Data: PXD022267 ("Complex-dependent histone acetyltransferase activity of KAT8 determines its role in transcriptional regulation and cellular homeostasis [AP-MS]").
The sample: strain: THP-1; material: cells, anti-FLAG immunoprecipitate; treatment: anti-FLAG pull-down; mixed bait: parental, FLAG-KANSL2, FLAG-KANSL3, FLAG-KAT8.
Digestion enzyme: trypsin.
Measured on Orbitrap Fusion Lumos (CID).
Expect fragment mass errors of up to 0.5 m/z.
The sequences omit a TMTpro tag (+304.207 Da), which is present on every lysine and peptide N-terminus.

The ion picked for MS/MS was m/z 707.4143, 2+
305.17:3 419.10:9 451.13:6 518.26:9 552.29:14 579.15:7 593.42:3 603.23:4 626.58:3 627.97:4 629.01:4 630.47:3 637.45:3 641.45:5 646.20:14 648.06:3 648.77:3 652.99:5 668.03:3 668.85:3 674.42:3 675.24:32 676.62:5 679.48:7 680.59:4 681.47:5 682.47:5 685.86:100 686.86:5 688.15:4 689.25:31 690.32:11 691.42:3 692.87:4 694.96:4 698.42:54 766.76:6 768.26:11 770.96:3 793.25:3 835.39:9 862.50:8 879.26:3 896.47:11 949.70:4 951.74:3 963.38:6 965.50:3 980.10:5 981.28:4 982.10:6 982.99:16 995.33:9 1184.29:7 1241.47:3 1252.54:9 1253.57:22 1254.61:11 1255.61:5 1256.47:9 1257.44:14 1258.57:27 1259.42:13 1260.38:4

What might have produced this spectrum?
NVQSETK
Assignment confidence: secure, 99%

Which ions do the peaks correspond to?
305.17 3 none
419.10 9 b1
451.13 6 y1
518.26 9 b2
552.29 14 y2
579.15 7 none
593.42 3 none
603.23 4 none
626.58 3 none
627.97 4 none
629.01 4 none
630.47 3 none
637.45 3 none
641.45 5 none
646.20 14 b3
648.06 3 none
648.77 3 none
652.99 5 none
668.03 3 none
668.85 3 none
674.42 3 none
675.24 32 none
676.62 5 none
679.48 7 none
680.59 4 none
681.47 5 y3
682.47 5 none
685.86 100 none
686.86 5 none
688.15 4 none
689.25 31 none
690.32 11 none
691.42 3 none
692.87 4 none
694.96 4 none
698.42 54 p-H2O++
766.76 6 none
768.26 11 y4
770.96 3 none
793.25 3 none
835.39 9 none
862.50 8 b5
879.26 3 none
896.47 11 y5
949.70 4 none
951.74 3 none
963.38 6 b6
965.50 3 none
980.10 5 none
981.28 4 none
982.10 6 none
982.99 16 none
995.33 9 y6
1184.29 7 none
1241.47 3 none
1252.54 9 none
1253.57 22 none
1254.61 11 none
1255.61 5 none
1256.47 9 none
1257.44 14 none
1258.57 27 none
1259.42 13 none
1260.38 4 none

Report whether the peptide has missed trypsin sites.
Zero missed sites.

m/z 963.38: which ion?
m/z 963.38, ion b6, the first 6 residues (NVQSET), charge 1+.

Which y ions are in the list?
y1, y2, y3, y4, y5 and y6.